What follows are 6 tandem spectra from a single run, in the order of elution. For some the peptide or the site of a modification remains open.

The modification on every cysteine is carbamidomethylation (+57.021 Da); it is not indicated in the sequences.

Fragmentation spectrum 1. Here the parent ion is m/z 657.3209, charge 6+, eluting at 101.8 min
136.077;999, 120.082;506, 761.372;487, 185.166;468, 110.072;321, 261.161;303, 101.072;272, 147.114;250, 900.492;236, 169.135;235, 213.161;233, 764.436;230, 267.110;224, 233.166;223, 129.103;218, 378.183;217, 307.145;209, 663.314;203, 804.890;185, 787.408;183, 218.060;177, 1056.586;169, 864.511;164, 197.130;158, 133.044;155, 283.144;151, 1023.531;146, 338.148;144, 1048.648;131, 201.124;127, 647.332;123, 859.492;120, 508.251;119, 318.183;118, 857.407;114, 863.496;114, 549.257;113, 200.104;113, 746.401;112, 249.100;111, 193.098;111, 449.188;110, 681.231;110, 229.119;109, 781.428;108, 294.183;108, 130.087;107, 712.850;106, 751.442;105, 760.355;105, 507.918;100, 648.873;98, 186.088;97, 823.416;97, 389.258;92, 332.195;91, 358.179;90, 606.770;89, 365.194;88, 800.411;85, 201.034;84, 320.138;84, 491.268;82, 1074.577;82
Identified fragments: [(147.11, "y1 +K"), (307.15, "y2 +C"), (378.18, "y3 +A"), (491.27, "y4 +I"), (800.41, "y7 +TAH"), (549.26, "y9(2+) +CH"), (606.77, "y10(2+) +D"), (663.31, "y11(2+) +L"), (712.85, "y12(2+) +V"), (761.37, "y13(2+) +P"), (507.92, "y13(3+)"), (804.89, "y14(2+) +S"), (218.06, "b2 +GC"), (681.23, "b6"), (129.10, "y1-H2O"), (130.09, "y1-NH3"), (283.14, "PGQ internal"), (365.19, "LNH internal"), (101.07, "imm. Q"), (110.07, "imm. H"), (120.08, "imm. F"), (133.04, "imm. C(cam)"), (136.08, "imm. Y"), (508.25, "y13(3+) M+1")]
Call: GCDSFNAQVIVLNHPGQISAGYSPVLDCHTAHIACK with an M+2 precursor (0.85) or anything else (0.15)
PTMs: only the fixed ones | Calculated monoisotopic mass: 3935.8505 Da | Protein's organism: Candida albicans | Observed mass: 3937.882 Da (M+2 peak)

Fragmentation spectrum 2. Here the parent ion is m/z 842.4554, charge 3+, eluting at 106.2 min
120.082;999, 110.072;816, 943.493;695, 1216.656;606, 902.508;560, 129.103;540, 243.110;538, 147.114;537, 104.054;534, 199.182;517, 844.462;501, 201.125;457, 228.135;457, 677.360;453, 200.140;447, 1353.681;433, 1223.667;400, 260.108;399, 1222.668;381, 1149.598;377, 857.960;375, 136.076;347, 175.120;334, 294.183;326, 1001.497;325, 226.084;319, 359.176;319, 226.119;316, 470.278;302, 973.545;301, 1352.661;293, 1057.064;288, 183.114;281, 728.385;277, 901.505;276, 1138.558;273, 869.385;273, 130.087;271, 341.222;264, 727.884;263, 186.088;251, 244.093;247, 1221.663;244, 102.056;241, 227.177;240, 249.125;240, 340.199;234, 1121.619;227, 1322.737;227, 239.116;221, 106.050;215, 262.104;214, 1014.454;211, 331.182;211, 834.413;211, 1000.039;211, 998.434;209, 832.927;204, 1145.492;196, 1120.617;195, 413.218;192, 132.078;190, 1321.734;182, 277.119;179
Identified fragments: [(175.12, "y1 +R"), (857.96, "y13(2+)"), (943.49, "y15(2+) +GN"), (1000.04, "y16(2+) +I"), (1057.06, "y17(2+) +N"), (1149.60, "y19(2+) +NA"), (227.18, "b2 +II"), (341.22, "b3 +N"), (973.55, "y7-H2O"), (199.18, "a2"), (102.06, "imm. E"), (136.08, "imm. Y")]
Call: IINANIGNPQQLEQRPLTWYR with an M+1 precursor (0.90)
PTMs: none | Calculated monoisotopic mass: 2523.3346 Da | Protein's organism: Candida albicans | Observed mass: 2524.344 Da (M+1 peak)

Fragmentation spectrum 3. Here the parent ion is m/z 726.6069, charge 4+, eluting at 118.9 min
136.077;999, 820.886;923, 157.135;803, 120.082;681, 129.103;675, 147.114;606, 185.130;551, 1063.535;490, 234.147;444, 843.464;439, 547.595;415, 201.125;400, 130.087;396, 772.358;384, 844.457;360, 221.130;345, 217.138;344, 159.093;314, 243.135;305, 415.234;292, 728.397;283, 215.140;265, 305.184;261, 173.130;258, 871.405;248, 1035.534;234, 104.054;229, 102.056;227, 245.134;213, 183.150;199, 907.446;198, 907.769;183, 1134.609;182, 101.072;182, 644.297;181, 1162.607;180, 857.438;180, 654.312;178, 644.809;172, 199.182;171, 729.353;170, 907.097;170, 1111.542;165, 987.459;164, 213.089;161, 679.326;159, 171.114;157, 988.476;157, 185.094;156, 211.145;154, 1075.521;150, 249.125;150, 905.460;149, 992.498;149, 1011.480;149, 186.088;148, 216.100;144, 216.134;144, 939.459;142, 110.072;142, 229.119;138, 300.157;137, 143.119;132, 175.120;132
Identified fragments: [(147.11, "y1 +K"), (234.15, "y2 +S"), (305.18, "y3 +A"), (654.31, "y6 +GYE"), (679.33, "y12(2+)"), (772.36, "y14(2+) +GE"), (820.89, "y15(2+) +P"), (547.60, "y15(3+)"), (871.41, "y16(2+) +T"), (907.10, "y25(3+)"), (185.13, "b2 +AL"), (905.46, "b8"), (992.50, "b9 +S"), (1063.54, "b10 +A"), (1162.61, "b11 +V"), (129.10, "y1-H2O"), (130.09, "y1-NH3"), (216.13, "y2-H2O"), (157.14, "a2"), (1035.53, "a10"), (1134.61, "a11"), (143.12, "AV-CO internal"), (171.11, "AV internal"), (173.13, "VT-CO internal"), (201.13, "VT internal"), (215.14, "LE-CO internal"), (243.14, "LE internal"), (102.06, "imm. E"), (136.08, "imm. Y")]
Call: ALLELLDDSAVTPGETRPAYDGYEASK, carrying a sodium ion in place of a proton (+21.982 Da) at an undetermined site (0.40) or anything else (0.60)
Observed mass: 2902.398 Da

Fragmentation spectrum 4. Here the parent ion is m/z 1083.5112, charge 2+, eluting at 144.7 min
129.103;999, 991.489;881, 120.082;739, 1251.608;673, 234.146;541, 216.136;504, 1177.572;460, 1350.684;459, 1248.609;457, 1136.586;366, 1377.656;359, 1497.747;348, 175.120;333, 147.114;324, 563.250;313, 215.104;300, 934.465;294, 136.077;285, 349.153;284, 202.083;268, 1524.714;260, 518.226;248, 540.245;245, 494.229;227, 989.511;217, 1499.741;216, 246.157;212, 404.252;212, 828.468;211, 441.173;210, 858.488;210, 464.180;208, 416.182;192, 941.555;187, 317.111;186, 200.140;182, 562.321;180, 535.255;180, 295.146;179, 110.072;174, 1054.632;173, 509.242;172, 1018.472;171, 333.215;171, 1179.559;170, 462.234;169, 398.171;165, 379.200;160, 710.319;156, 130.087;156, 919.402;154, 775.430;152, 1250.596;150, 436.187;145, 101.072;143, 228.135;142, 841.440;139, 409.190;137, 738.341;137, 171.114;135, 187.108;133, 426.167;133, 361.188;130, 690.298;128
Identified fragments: [(175.12, "y1 +R"), (246.16, "y2 +A"), (462.23, "y4 +SE"), (738.34, "y6 +FE"), (934.47, "y8 +PV"), (991.49, "y9 +G"), (1177.57, "y10 +W"), (1248.61, "y11 +A"), (1377.66, "y12 +E"), (1524.71, "y13 +F"), (216.14, "b2 +SK"), (379.20, "b3 +Y"), (494.23, "b4 +D"), (361.19, "b3-H2O"), (426.17, "YDF internal"), (120.08, "imm. F"), (136.08, "imm. Y")]
Call: SKYDFFEAWGPVFESEAR with an M+1 precursor (0.99)
PTMs: none | Calculated monoisotopic mass: 2163.9902 Da | Protein's organism: Candida albicans | Observed mass: 2165.008 Da (M+1 peak)

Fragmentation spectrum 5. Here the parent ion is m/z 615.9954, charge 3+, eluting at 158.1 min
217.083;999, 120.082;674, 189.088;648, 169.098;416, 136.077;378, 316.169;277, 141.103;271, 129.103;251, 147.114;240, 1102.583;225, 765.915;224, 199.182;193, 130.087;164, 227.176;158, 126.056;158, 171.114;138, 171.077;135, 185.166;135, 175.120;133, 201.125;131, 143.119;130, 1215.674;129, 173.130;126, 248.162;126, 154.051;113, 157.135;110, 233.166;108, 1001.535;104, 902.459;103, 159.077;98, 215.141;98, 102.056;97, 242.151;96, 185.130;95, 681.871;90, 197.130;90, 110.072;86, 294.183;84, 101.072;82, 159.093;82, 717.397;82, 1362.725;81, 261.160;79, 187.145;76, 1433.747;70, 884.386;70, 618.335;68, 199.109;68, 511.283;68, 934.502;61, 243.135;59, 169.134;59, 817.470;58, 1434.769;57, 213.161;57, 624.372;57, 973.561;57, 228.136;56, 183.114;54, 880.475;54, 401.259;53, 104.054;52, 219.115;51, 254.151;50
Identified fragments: -
Call: unknown
Observed mass: 1844.964 Da

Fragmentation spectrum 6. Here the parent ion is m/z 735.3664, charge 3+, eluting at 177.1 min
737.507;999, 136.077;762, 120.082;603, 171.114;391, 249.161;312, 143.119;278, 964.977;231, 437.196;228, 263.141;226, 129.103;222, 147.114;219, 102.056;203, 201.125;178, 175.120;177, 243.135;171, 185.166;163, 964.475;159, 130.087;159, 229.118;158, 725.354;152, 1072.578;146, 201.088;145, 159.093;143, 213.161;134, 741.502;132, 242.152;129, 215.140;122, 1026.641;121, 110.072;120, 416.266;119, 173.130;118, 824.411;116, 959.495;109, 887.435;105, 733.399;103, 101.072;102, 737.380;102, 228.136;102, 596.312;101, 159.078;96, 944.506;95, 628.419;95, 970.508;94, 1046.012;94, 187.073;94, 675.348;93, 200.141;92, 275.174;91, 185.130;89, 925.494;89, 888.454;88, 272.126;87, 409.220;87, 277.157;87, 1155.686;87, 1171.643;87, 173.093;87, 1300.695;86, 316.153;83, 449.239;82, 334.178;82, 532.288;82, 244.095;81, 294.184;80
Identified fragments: [(147.11, "y1 +K"), (275.17, "y3 +GA"), (449.24, "y5 +SS"), (596.31, "y6 +F"), (725.35, "y7 +E"), (964.48, "y18(2+)"), (1046.01, "y19(2+) +Y"), (277.16, "b2 +IY"), (334.18, "b3 +G"), (675.35, "b6 +LNN"), (129.10, "y1-H2O"), (130.09, "y1-NH3"), (200.14, "y2-H2O"), (201.13, "y2-NH3"), (173.09, "y4-NH3(2+)"), (970.51, "b9-NH3"), (249.16, "a2"), (101.07, "imm. Q"), (102.06, "imm. E"), (120.08, "imm. F"), (136.08, "imm. Y"), (964.98, "y18(2+) M+1")]
Call: IYGLNNIQAEELVEFSSGAK with a sodium ion in place of a proton (+21.982 Da) (unlocalised) (0.90)
Protein's organism: Candida albicans | Observed mass: 2203.077 Da

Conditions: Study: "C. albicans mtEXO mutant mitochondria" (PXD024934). The origin of the sample is Candida albicans. Experimental condition: material: isolated mitochondria; extract: FASP trypsin digest. Enzyme used for proteolysis: trypsin. Fragmentation by HCD; spectra measured on LTQ Orbitrap Elite.